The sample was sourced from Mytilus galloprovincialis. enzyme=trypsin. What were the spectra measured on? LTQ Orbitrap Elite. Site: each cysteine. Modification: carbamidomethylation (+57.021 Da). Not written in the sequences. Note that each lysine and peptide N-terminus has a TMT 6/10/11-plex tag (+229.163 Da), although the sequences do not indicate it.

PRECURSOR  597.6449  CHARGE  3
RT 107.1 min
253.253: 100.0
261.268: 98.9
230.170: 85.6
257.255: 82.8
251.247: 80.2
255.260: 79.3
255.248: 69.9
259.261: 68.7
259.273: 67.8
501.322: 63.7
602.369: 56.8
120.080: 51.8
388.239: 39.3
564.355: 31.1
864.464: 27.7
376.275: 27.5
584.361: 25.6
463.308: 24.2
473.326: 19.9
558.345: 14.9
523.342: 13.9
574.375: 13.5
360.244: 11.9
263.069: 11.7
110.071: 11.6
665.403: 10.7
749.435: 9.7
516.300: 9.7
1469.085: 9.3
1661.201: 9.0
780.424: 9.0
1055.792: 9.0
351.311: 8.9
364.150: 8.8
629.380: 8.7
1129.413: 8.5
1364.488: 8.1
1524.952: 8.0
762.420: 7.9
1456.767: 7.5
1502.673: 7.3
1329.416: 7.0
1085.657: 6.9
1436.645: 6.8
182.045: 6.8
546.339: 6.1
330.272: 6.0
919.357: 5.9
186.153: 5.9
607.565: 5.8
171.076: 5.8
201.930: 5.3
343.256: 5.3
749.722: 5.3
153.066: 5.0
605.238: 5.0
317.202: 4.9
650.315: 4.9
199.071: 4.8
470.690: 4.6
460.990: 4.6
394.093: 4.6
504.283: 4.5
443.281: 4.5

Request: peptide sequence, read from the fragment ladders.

Precursor: m/z 597.6449; charge: 3+; neutral mass: 1789.913 Da.

y series (read from the C-terminus; start 19.018, water plus a proton):
y1 376.275: +357.257 = K(+229.16)
y2 463.308: +87.033 = S
y3 564.355: +101.047 = T
y4 665.403: +101.048 = T
y5 780.424: +115.021 = D
Interval from the last y ion to the full peptide (MH+): 1010.50 = an open gap

b ladder (N-terminus first), start = proton (1.007):
b1 317.202: +316.195 = S with the terminal +229.16
b2 388.239: +71.037 = A
b3 501.322: +113.083 = L/I
b4 602.369: +101.047 = T
b5 749.435: +147.066 = F
b6 864.464: +115.029 = D

Given the precursor mass, the b ion at 864.464 and the y ion at 780.424 break bonds that are 147.04 apart: M(+15.99)

The spectrum matches SALTFDM(+15.99)DTTSK, whose calculated mass is 1789.917 Da. These steps cannot tell L from I.

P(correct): 99%
Labelled peaks:
376.28	y(1) +K
463.31	y(2) +S
564.36	y(3) +T
665.40	y(4) +T
780.42	y(5) +D
317.20	b(1) +S
388.24	b(2) +A
501.32	b(3) +L
602.37	b(4) +T
749.44	b(5) +F
864.46	b(6) +D
546.34	y(3)-H2O
762.42	y(5)-H2O
584.36	b(4)-H2O
360.24	a(2)
473.33	a(3)
574.38	a(4)
364.15	internal-TFD
120.08	imm F
230.17	whole tag